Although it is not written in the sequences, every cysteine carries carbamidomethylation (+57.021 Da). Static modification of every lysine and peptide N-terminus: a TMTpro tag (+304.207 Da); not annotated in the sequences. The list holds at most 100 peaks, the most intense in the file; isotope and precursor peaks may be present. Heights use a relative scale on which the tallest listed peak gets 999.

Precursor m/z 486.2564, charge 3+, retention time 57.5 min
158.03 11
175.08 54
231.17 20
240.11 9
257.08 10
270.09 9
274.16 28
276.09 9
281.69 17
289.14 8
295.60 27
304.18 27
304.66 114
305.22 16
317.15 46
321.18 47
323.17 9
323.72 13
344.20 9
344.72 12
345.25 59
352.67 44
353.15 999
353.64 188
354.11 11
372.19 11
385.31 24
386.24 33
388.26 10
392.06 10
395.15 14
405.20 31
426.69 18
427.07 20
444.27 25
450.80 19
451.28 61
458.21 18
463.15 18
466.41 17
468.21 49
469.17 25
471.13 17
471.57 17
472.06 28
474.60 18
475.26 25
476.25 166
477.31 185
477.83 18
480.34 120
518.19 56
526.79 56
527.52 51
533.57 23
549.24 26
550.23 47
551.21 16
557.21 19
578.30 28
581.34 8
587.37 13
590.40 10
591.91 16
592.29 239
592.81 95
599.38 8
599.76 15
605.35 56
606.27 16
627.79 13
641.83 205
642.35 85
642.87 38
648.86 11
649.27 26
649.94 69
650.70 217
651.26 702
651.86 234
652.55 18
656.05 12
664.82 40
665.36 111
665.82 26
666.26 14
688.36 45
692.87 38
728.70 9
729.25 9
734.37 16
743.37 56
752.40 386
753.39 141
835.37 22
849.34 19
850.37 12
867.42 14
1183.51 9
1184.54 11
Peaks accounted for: y1 +R 175.08; y2 +V 274.16; y3 +M 405.20; y4 +A 476.25; y5 +E 605.35; y6 +F 752.40; b3^2 +RED 353.15; b6^2 +FEA 526.79; b7^2 +M 592.29; b8^2 +V 641.83; b3-NH3 688.36; parent-H2O^3 480.34; y5 iso1 606.27; y6 iso1 753.39
Best match: REDFEAMVR
Est. probability: 99%
Alternatives: none
PTMs: only the fixed ones
Formula: C56[13C]7H102N16[15N]2O19S
Calculated mass: 1455.7465 Da
Mass error: +0.6 ppm
Cleavages seen: 6 of 8
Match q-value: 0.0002
Measured neutral mass: 1455.747 Da
Residues whose order the peaks leave open: R1-D3

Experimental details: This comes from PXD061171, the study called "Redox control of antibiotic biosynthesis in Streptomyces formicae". The sample was prepared from Streptomyces formicae. Sample details: material: whole-cell biomass; medium: SFM agar; time: 5 days growth. Proteins were subjected to digestion with trypsin. Acquisition: CID on Orbitrap Eclipse. Fragment masses are of low resolution, good to about 0.5 m/z.